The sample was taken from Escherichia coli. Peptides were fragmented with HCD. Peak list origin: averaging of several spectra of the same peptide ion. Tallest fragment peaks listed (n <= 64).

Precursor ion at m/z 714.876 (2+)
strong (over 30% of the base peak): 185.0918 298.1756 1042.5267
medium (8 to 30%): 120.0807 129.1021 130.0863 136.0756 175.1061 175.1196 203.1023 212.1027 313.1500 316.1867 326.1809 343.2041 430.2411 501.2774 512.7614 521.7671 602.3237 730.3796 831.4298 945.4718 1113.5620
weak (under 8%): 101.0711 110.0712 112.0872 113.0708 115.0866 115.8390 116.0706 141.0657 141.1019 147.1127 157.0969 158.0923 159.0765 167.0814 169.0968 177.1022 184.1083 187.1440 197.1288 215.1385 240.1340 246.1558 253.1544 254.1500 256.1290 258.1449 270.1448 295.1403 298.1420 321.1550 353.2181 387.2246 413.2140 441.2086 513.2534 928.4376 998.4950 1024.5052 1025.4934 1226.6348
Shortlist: {"TTLAPNTQTASPRA": 0.99}
Modified residues: none
Monoisotopic mass: 1427.7369 Da
Matched intensity: 74%
Protein match: Lactose operon repressor (lacI, P03023)
Location: 328-341
What each peak is: 246.16 [y2], 343.20 [y3], 430.24 [y4], 501.28 [y5], 602.32 [y6], 730.38 [y7], 831.43 [y8], 945.47 [y9], 1042.53 [y10], 521.77 [y10(2+)], 1113.56 [y11], 203.10 [b2], 316.19 [b3], 387.22 [b4], 326.18 [y3-NH3], 413.21 [y4-NH3], 1024.51 [y10-H2O], 1025.49 [y10-NH3], 512.76 [y10-H2O(2+)], 513.25 [y10-NH3(2+)], 185.09 [b2-H2O], 298.18 [b3-H2O], 175.11 [a2], 141.07 [internal AS-H2O], 141.10 [internal AP-CO], 159.08 [internal AS], 169.10 [internal AP], 184.11 [internal PN-CO], 187.14 [internal TL-CO], 197.13 [internal TL-H2O], 212.10 [internal PN], 215.14 [internal TL], 256.13 [internal ASP], 295.14 [internal PNT-H2O], 313.15 [internal PNT], 441.21 [internal PNTQ], 101.07 [immonium Q], 112.09 [immonium R-NH3]